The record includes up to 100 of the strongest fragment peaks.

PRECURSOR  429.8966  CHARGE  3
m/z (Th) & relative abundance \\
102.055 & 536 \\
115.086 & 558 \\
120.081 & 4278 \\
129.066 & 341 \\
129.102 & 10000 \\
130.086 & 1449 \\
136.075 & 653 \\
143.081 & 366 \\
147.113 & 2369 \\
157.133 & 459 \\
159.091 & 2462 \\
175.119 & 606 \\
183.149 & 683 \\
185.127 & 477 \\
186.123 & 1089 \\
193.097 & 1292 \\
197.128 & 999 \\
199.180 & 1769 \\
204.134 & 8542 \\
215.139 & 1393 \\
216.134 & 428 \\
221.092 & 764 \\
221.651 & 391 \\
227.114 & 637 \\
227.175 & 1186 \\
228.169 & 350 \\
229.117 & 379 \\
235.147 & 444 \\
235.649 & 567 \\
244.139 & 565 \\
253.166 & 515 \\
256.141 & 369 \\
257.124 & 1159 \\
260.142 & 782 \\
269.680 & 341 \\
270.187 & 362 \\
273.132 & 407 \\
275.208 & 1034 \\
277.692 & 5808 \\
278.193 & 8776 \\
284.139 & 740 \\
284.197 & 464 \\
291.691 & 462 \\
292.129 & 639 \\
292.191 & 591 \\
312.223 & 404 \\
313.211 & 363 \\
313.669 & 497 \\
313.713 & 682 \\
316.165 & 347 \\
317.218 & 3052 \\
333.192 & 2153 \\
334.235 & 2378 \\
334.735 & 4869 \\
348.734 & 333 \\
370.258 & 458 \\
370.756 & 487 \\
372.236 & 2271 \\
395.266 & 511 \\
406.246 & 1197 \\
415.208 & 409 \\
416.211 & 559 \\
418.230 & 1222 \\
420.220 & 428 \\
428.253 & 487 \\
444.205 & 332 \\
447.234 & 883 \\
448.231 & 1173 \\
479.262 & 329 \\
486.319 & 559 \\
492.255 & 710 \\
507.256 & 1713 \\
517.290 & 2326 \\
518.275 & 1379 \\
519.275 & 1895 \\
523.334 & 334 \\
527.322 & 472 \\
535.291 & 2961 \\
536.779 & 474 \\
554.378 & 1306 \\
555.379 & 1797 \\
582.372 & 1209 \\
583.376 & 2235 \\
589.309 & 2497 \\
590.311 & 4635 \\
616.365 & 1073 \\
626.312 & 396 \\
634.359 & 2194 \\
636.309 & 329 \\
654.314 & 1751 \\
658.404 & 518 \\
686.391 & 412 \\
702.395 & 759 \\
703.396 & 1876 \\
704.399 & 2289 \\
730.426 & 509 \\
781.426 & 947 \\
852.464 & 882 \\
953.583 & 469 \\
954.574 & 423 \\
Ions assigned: 147.113 (y1); 275.208 (y2); 406.246 (y3); 535.291 (y4); 634.359 (y5); 781.426 (y6); 852.464 (y7); 536.779 (y9 2+); 216.134 (b2); 507.256 (b5); 129.102 (y1-H2O); 130.086 (y1-NH3); 636.309 (b6-H2O); 479.262 (a5); 292.129 (int. GYA); 420.220 (int. KGYA); 102.055 (immonium E); 120.081 (immonium F); 136.075 (immonium Y)
Sequence: SKGYAFVEMKK
Reliability: almost certain
Elemental formula: C59H94N14O16S | Calculated mass: 1286.6693 Da | Error: -1.0 ppm | Explained intensity: 24% | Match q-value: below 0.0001 | Species: Akkermansia muciniphila | Observed mass: 1286.668 Da | Order not shown by the fragments: S1-K2, G3-Y4
Apparently also in the isolation window: SRKPIIAANWK [z=3] - 244.139 (b2); 333.192 (y2); 372.236 (b3); 447.234 (y3); 518.275 (y4); 582.372 (b5); 589.309 (y5); 702.395 (y6)

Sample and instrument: Origin (species): Akkermansia muciniphila ATCC BAA-835. Recorded for this sample: strain: MucT (ATCC BAA-835); material: cells; medium: basal medium; treatment: vehicle control; time: 21 h. Cleavage enzyme: trypsin. Instrument: Orbitrap Exploris 480 (fragmentation by HCD).